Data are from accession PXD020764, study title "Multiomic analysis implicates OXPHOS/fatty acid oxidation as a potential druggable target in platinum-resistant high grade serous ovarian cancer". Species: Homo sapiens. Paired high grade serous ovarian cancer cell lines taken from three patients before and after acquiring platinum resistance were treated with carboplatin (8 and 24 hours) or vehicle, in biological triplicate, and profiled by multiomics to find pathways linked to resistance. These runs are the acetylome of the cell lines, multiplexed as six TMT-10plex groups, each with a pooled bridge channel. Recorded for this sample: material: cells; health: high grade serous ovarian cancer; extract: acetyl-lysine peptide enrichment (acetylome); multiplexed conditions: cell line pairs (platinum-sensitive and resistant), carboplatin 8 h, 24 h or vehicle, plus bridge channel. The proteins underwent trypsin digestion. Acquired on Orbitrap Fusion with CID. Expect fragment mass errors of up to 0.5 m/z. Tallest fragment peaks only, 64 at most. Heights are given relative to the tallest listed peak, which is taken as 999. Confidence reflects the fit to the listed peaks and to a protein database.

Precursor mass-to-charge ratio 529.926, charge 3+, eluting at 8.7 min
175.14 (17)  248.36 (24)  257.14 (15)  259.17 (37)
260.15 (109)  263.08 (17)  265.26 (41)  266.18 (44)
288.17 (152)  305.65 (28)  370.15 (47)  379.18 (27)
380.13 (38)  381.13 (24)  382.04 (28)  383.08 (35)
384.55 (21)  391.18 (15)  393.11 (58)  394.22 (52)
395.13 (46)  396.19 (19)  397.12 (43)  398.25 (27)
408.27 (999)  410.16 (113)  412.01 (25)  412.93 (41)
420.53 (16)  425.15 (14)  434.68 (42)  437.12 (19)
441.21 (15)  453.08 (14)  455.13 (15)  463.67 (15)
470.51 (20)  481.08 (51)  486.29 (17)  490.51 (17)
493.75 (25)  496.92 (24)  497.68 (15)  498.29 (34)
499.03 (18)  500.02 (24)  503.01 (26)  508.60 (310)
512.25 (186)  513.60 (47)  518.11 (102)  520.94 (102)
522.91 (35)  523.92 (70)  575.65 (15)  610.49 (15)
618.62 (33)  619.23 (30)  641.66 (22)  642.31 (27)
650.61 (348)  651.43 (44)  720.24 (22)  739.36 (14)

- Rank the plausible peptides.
  1) [+229.1629]-NHEEEM[+15.9949]K[+42.0106]DLR: confident

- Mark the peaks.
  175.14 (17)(n/a)  248.36 (24)(n/a)  257.14 (15)(n/a)  259.17 (37)(n/a)
260.15 (109)(n/a)  263.08 (17)(n/a)  265.26 (41)(n/a)  266.18 (44)(n/a)
288.17 (152)(y2)  305.65 (28)(n/a)  370.15 (47)(n/a)  379.18 (27)(n/a)
380.13 (38)(n/a)  381.13 (24)(n/a)  382.04 (28)(n/a)  383.08 (35)(n/a)
384.55 (21)(n/a)  391.18 (15)(n/a)  393.11 (58)(n/a)  394.22 (52)(n/a)
395.13 (46)(n/a)  396.19 (19)(n/a)  397.12 (43)(n/a)  398.25 (27)(n/a)
408.27 (999)(n/a)  410.16 (113)(n/a)  412.01 (25)(n/a)  412.93 (41)(n/a)
420.53 (16)(n/a)  425.15 (14)(n/a)  434.68 (42)(n/a)  437.12 (19)(n/a)
441.21 (15)(n/a)  453.08 (14)(n/a)  455.13 (15)(n/a)  463.67 (15)(n/a)
470.51 (20)(n/a)  481.08 (51)(n/a)  486.29 (17)(n/a)  490.51 (17)(n/a)
493.75 (25)(n/a)  496.92 (24)(n/a)  497.68 (15)(n/a)  498.29 (34)(n/a)
499.03 (18)(n/a)  500.02 (24)(n/a)  503.01 (26)(n/a)  508.60 (310)(b6^2+)
512.25 (186)(n/a)  513.60 (47)(n/a)  518.11 (102)(n/a)  520.94 (102)(n/a)
522.91 (35)(n/a)  523.92 (70)(n/a)  575.65 (15)(n/a)  610.49 (15)(n/a)
618.62 (33)(n/a)  619.23 (30)(n/a)  641.66 (22)(n/a)  642.31 (27)(n/a)
650.61 (348)(b8^2+)  651.43 (44)(n/a)  720.24 (22)(y5)  739.36 (14)(n/a)

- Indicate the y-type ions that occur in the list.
  y2 and y5.

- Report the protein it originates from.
  Keratin, type I cytoskeletal 10 (KRT10, P13645), residues 286 to 295.